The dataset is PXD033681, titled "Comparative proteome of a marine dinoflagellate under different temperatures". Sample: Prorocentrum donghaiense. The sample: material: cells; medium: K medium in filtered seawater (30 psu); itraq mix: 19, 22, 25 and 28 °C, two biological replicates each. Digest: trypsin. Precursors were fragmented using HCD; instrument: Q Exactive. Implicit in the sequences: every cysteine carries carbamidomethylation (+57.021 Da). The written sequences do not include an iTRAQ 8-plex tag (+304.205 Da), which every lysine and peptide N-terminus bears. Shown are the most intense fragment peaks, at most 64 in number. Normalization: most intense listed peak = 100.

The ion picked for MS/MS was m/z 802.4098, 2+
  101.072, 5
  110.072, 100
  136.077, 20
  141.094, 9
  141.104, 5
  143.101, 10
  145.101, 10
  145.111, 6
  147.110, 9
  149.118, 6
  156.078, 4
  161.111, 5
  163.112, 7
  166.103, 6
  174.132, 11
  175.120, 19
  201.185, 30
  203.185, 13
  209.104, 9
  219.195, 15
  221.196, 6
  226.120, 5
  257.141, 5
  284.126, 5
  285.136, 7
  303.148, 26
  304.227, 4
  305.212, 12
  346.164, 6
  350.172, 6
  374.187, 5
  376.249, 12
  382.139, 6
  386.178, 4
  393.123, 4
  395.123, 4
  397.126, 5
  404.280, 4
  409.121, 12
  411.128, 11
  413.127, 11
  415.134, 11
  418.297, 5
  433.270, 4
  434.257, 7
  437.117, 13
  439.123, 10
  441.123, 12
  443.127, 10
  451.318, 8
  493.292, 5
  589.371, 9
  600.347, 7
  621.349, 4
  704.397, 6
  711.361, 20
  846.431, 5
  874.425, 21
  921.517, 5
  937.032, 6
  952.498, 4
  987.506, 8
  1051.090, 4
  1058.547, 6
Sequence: AGYDYLATAAHF (high, 99%)
Modifications: only the fixed ones
Theoretical neutral mass: 1602.7985 Da
Precursor mass error: +4.1 ppm
Intensity explained: 38%
Bond coverage: 8 of 11
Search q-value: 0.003
Precursor neutral mass: 1602.805 Da
Identified fragments:
303.148 y2 +HF
374.187 y3 +A
376.249 b1 +A
433.270 b2 +G
711.361 b4 +YD
874.425 b5 +Y
987.506 b6 +L
1058.547 b7 +A
285.136 y2-H2O
846.431 a5
110.072 imm H
136.077 imm Y
305.212 whole tag